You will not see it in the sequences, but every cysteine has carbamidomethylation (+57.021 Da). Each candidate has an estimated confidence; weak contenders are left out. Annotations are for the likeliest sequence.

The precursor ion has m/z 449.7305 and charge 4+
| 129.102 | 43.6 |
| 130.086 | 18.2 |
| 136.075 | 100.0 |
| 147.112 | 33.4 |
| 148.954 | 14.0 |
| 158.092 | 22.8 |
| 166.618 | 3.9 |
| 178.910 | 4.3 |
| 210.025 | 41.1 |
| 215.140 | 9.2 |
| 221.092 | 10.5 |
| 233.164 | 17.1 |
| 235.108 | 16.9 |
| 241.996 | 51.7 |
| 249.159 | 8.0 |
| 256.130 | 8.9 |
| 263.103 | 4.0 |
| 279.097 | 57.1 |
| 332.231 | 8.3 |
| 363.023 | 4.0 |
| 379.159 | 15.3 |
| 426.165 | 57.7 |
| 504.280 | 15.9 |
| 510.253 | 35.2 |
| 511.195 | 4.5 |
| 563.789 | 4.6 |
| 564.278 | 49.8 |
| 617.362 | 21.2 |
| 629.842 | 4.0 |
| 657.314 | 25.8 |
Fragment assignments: y1+ +K (147.112), y3+ +GK (332.231), y3++ (166.618), y5+ +GD (504.280), y6+ +L (617.362), b2+ +YD (279.097), b3+ +F (426.165), y1-H2O+ (129.102), y1-NH3+ (130.086), y10-H2O++ (563.789), y10-NH3++ (564.278), internal DF-CO (235.108), internal DF (263.103), Imm-Y (136.075)
Peptide call: YDFILQDFHLGDGKK - 90%
Formula: C84H122N20O24
Monoisotopic mass: 1794.8941 Da
Bonds covered: 6 of 14
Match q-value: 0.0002
Organism: Pseudomonas putida
Neutral mass: 1794.893 Da

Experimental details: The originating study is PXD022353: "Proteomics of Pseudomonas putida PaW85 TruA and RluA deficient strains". The sample derives from Pseudomonas putida KT2440. For digestion, trypsin was used. Instrument = LTQ Orbitrap XL.